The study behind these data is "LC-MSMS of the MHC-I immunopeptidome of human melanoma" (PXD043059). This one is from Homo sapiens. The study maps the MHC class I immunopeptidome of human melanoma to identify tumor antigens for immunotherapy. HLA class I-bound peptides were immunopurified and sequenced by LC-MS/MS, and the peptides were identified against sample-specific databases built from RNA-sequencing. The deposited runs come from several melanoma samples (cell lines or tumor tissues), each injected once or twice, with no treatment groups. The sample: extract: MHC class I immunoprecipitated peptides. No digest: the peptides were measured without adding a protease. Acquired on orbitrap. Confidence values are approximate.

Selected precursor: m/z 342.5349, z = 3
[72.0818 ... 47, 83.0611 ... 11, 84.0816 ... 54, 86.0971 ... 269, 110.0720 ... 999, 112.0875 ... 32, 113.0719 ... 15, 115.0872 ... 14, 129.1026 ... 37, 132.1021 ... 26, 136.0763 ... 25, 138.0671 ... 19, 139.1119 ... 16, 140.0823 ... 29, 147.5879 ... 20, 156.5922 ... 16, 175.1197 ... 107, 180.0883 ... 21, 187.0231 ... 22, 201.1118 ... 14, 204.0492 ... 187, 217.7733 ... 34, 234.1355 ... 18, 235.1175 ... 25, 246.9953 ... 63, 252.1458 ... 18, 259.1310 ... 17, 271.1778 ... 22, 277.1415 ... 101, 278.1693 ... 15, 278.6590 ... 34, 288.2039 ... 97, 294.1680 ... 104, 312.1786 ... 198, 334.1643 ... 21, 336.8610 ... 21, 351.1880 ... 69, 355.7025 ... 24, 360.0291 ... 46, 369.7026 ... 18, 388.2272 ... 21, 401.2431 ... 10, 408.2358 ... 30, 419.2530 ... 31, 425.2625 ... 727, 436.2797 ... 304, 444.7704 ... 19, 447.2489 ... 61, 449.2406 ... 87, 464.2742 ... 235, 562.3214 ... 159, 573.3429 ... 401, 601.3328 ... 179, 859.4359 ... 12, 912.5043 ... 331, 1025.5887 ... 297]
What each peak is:
  86.0971 imm(L/I)
  110.0720 imm(H)
  112.0875 imm(R-NH3)
  132.1021 y1
  147.5879 b2^2
  271.1778 y2-NH3
  277.1415 b2-NH3
  288.2039 y2
  294.1680 b2
  334.1643 b3-NH3
  336.8610 precursor-NH3^3
  351.1880 b3
  369.7026 b6^2
  408.2358 y3-NH3
  425.2625 y3
  436.2797 a4
  444.7704 y7^2
  447.2489 b4-NH3
  464.2742 b4
  562.3214 y4
  601.3328 b5
  1025.5887 precursor
Proposed peptides:
  HRGLHHRL [confident, 99%]
Modifications: none | Elemental formula: C44H72N20O9 | Calculated mass: 1024.5791 Da | Error: +3.7 ppm | Matched intensity: 65% | Backbone bonds with an ion: 7 of 7 | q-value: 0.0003 | From protein: Lathosterol oxidase (SC5D, O75845) | Protein positions: 138-145 | Protein's organism: Homo sapiens | Order taken from the database: none